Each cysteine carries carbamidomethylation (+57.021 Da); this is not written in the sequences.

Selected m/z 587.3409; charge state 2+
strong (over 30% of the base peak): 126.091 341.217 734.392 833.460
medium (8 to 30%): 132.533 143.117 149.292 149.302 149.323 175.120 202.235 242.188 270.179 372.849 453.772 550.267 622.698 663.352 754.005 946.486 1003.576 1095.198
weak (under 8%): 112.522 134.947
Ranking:
- [Acetyl]-AVKVAINGFGR - highly likely
- AVK[Acetyl]VAINGFGR - less likely
Localization is not certain.
Formula: C53H88N16O14
Calculated mass: 1172.6666 Da
Precursor error: +0.6 ppm
Explained intensity: 47%
Bond coverage: 5 of 10
Measured neutral mass: 1172.667 Da
Labelled peaks for the first candidate: 175.12 = y1 | 550.27 = y5 | 663.35 = y6 | 734.39 = y7 | 833.46 = y8 | 341.22 = b3

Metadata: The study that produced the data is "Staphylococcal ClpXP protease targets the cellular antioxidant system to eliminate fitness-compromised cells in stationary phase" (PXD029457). The sample was prepared from Staphylococcus aureus. 100 µg protein reduced (DTT), alkylated (iodoacetamide), trypsin digested, C18 cleaned; 500 ng on 50 cm PepMap C18 nanoLC, 155 min gradient; Orbitrap Fusion Lumos DDA, HCD, MS1 120k, MS2 30k. Digestion was done with trypsin. Spectrometer: Orbitrap Fusion Lumos.